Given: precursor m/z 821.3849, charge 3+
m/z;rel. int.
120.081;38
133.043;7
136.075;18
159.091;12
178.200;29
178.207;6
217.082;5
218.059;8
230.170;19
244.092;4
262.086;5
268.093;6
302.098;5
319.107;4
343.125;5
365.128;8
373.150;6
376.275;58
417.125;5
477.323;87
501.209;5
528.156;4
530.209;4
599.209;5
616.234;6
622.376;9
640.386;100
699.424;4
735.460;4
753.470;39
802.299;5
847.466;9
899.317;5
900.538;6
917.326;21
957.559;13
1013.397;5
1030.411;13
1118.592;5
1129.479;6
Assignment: WADQDGEDLVDTC[+57.0215]GFLYTK[+229.1629] (confidence 0.99)
Modifications: carbamidomethylation on C13 and a TMT 6/10/11-plex tag on K19 | Chemical formula: C106[13C]4H161N24[15N]O37S | Error: +0.7 ppm | Matched intensity: 87% | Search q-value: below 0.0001 | Source protein: CD302 antigen (Cd302, Q9DCG2) | Residues: 113-131 | Taxon: Mus musculus
Ion assignments:
mz,ion
640.386,y3
477.323,y2
376.275,y1
753.470,y4
120.081,imm(F)
917.326,b8
230.170,whole tag
136.075,imm(Y)
957.559,y6
1030.411,b9
159.091,imm(W)
622.376,y3-H2O
365.128,int C[+57.0215]GF
218.059,int C[+57.0215]G
133.043,imm(C(cam))
616.234,b5
373.150,b3
900.538,y5
1129.479,b10
599.209,b5-NH3
302.098,int DGE
417.125,int DGED
899.317,b8-H2O
501.209,b4
217.082,int DT
802.299,b7
262.086,int TC[+57.0215]
319.107,int TC[+57.0215]G
244.092,int DQ
735.460,y4-H2O

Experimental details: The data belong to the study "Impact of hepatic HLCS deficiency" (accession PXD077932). Taxon: Mus musculus. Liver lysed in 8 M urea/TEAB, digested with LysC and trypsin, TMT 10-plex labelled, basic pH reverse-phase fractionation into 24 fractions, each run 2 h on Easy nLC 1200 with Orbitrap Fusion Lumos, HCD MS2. Recorded for this sample: run type: fraction series; material: liver; genotype: Hlcs floxed; time: 24 h fasted; tmt mix: eGFP-injected control and iCre-injected Hlcs liver knockout; fraction: 17. Digestion: trypsin. Instrument: Orbitrap Fusion Lumos, HCD.